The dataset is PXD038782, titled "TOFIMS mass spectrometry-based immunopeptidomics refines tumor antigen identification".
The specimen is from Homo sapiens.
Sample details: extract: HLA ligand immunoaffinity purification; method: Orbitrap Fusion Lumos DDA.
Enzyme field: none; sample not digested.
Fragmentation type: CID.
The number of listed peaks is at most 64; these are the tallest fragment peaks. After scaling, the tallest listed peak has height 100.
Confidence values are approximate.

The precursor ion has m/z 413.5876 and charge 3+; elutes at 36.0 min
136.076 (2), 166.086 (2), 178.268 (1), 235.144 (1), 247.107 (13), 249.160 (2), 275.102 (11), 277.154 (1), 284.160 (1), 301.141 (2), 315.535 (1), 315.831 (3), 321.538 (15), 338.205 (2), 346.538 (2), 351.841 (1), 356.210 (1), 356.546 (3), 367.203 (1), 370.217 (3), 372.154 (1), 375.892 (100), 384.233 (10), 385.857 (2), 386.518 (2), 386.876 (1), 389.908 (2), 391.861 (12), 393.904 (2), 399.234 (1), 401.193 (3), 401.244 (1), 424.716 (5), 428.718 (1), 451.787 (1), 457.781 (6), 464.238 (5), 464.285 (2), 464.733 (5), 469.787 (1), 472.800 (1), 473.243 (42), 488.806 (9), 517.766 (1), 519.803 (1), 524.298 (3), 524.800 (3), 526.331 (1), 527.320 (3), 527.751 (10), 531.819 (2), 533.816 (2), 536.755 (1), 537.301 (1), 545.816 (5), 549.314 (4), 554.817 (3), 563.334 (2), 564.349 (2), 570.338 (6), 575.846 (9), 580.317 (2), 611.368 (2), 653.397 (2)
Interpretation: APRPPRLRYL (high)
Theoretical neutral mass: 1237.7408 Da
Share of listed intensity explained: 10%
Bond coverage: 4 of 9
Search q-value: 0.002
From protein: Protein phosphatase Slingshot homolog 3 (SSH3, Q8TE77)
Measured neutral mass: 1237.741 Da
Residues the ladder does not order: P2-R3, P4-R6, L7-R8, Y9-L10
Ion assignments:
136.076 2 imm. Y
166.086 2 ?
178.268 1 ?
235.144 1 ?
247.107 13 ?
249.160 2 ?
275.102 11 ?
277.154 1 y(2)-H2O
284.160 1 ?
301.141 2 ?
315.535 1 ?
315.831 3 ?
321.538 15 ?
338.205 2 b(6)^2
346.538 2 ?
351.841 1 ?
356.210 1 ?
356.546 3 ?
367.203 1 ?
370.217 3 ?
372.154 1 ?
375.892 100 ?
384.233 10 ?
385.857 2 ?
386.518 2 ?
386.876 1 ?
389.908 2 y(9)^3
391.861 12 ?
393.904 2 ?
399.234 1 ?
401.193 3 ?
401.244 1 ?
424.716 5 ?
428.718 1 ?
451.787 1 ?
457.781 6 y(7)^2
464.238 5 ?
464.285 2 b(8)-NH3^2
464.733 5 ?
469.787 1 ?
472.800 1 b(8)^2
473.243 42 ?
488.806 9 ?
517.766 1 ?
519.803 1 ?
524.298 3 ?
524.800 3 ?
526.331 1 ?
527.320 3 y(8)-NH3^2
527.751 10 ?
531.819 2 ?
533.816 2 ?
536.755 1 ?
537.301 1 ?
545.816 5 b(9)-NH3^2
549.314 4 ?
554.817 3 ?
563.334 2 ?
564.349 2 y(4)
570.338 6 ?
575.846 9 y(9)-NH3^2
580.317 2 ?
611.368 2 ?
653.397 2 ?